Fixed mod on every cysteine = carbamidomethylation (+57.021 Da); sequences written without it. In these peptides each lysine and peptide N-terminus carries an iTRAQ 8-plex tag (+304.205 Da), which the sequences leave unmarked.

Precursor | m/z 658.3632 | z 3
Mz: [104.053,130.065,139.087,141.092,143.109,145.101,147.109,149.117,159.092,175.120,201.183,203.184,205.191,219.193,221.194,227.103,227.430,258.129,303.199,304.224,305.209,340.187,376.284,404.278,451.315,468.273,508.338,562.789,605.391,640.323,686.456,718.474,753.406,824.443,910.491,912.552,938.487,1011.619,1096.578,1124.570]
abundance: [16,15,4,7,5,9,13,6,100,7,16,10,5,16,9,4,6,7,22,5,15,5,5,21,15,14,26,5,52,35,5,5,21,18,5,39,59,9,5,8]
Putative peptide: YGDLANWMIPGK [99%]
Elemental formula: C77[13C]14H141N21[15N]2O23S; Monoisotopic mass: 1972.0702 Da; Share of listed intensity explained: 63%; Cleavages seen: 10 of 11; Observed mass: 1972.068 Da; Residues the ladder does not order: G2-D3
Peaks accounted for:
104.053  imm(M)
159.092  imm(W)
303.199  y3++
305.209  cleaved tag
451.315  y1
468.273  b1
508.338  y2
605.391  y3
640.323  b3
718.474  y4
753.406  b4
824.443  b5
910.491  a6
938.487  b6
1124.570  b7

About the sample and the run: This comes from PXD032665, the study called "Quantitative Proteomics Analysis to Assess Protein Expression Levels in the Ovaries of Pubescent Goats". Material from Capra hircus was analysed. The digestion used trypsin. For these measurements the instrument was Q Exactive HF.